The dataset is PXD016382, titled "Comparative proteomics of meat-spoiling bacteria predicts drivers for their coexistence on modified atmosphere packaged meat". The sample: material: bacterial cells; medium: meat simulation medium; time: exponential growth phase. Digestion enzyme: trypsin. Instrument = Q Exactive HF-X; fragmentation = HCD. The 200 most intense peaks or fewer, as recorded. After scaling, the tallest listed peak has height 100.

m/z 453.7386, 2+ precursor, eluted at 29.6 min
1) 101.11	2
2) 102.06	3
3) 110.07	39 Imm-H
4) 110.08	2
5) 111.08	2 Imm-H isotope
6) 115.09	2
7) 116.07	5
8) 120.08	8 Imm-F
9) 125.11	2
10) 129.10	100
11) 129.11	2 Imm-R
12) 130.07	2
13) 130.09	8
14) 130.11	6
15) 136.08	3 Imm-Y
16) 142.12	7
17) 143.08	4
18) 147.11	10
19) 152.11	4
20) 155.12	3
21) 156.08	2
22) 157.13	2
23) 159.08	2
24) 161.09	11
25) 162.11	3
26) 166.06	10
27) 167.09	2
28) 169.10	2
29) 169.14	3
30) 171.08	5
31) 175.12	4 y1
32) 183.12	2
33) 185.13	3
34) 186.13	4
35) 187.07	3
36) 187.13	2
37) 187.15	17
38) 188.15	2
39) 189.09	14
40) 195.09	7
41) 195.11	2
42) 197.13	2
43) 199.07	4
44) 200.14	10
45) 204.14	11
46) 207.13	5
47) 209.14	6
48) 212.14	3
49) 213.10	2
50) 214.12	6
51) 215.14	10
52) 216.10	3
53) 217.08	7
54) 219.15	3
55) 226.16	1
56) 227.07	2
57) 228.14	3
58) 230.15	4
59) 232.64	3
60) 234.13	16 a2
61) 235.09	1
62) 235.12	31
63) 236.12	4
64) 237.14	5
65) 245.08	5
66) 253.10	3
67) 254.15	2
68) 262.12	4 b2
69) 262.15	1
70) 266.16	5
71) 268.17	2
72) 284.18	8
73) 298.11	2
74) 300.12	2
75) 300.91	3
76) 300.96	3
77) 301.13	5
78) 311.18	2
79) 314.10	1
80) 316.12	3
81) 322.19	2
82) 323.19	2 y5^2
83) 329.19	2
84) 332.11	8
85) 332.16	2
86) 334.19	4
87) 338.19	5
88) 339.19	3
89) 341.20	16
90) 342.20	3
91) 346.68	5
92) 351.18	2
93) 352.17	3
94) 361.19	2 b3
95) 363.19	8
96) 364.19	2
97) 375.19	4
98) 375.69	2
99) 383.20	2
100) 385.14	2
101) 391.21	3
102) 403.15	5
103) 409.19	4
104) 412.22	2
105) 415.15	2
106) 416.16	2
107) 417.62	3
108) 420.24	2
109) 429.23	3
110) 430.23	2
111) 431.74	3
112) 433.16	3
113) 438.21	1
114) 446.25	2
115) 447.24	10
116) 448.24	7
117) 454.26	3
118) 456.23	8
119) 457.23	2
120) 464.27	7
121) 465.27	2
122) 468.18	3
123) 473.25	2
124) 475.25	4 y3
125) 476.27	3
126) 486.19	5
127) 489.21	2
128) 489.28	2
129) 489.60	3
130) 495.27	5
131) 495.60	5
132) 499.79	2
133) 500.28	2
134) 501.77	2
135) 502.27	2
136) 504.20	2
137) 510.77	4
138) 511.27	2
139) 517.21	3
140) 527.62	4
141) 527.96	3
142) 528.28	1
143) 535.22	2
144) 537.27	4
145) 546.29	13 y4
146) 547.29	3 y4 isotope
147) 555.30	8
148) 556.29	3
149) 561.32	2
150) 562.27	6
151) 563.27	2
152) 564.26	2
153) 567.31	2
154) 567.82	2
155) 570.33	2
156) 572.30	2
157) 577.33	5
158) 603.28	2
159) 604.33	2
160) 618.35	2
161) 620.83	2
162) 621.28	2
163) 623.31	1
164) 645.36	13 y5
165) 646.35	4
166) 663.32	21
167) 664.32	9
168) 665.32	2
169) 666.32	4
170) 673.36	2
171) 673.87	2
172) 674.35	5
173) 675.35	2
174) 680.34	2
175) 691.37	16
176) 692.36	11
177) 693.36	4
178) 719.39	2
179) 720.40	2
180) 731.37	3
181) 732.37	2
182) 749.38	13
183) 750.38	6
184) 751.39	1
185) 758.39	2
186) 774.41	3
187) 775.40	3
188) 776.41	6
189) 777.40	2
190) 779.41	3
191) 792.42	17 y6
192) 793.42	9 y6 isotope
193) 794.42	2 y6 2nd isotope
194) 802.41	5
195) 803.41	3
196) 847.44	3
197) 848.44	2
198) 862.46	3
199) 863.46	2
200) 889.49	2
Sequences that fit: {"NFVAYHR": "95%"}
PTMs: none
Bond coverage: 5 of 6
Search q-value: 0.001
Probable second peptide in the scan: TKPHVNIGTIGHVDHGK/4 at m/z 453.25, with y1 147.11, y2 204.14, b2 230.15, y3 341.20, y4 456.23, b4 464.27, y5 555.30, y7 749.38